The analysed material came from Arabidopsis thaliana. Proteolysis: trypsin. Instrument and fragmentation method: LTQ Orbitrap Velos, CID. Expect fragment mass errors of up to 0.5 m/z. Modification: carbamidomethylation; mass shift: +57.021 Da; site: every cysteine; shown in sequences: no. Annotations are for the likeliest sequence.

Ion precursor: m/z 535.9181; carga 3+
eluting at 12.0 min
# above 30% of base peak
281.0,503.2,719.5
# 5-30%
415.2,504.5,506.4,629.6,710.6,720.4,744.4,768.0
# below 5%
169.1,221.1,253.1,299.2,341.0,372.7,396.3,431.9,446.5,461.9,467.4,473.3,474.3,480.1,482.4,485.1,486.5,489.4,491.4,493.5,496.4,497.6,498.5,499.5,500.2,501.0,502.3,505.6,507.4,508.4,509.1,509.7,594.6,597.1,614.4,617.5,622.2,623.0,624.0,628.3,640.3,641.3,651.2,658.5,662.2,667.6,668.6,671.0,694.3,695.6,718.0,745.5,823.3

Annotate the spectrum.
y5 2+ (281.0), y7 (744.4), y7 2+ (372.7), y11 3+ (415.2), y13 2+ (719.5), y14 2+ (768.0), b5 (500.2), y14-H2O 3+ (506.4), y7 isotope (745.5)

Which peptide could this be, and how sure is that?
APPPHSCDPSNPTTK
Certainty: very strong, 99%